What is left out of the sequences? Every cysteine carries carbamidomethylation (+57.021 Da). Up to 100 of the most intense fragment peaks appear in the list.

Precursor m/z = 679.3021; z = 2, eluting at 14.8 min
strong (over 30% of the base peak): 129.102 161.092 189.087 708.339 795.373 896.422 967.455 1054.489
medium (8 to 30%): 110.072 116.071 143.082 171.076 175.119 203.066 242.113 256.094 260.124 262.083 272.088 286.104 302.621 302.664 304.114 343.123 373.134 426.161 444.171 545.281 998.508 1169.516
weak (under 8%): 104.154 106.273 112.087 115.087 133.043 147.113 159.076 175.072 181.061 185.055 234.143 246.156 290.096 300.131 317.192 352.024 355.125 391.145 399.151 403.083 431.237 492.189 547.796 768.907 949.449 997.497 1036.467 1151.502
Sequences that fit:
#1 TSDSATSYNNAAR (secure)
Molecular formula: C53H84N18O24 | Calculated monoisotopic mass: 1356.5906 Da | Mass error: -0.7 ppm | Explained intensity: 73% | Source protein: GDP-Man:Man(3)GlcNAc(2)-PP-Dol alpha-1,2-mannosyltransferase (EmuJ_001082300, A0A068YII4) | Protein positions: 197-209 | Precursor neutral mass: 1356.590 Da | Order not shown by the fragments: T1-S2
Marked peaks:
112.087,imm. R-17
115.087,int(AA-28)
143.082,int(AA)
159.076,int(SA)
161.092,a2
171.076,b2-18
175.072,int(SD-28)
175.119,y1
185.055,int(SD-18)
189.087,b2
203.066,int(SD)
242.113,int(SAT-18)
246.156,y2
260.124,int(SAT)
272.088,int(SDS-18)
286.104,b3-18
290.096,int(SDS)
300.131,int(NNA)
304.114,b3
317.192,y3
373.134,b4-18
391.145,b4
431.237,y4
444.171,b5-18
545.281,y5
708.339,y6
795.373,y7
896.422,y8
949.449,y9-18
967.455,y9
1054.489,y10
1151.502,y11-18
1169.516,y11

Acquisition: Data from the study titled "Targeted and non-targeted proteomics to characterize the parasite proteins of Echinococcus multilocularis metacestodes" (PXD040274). This sample is of Echinococcus multilocularis origin. Conditions of this sample: material: metacestode vesicle tissue; method: nanoLC C18, Q Exactive, data-dependent label-free. Digestion protease: trypsin. Fragmentation technique: HCD.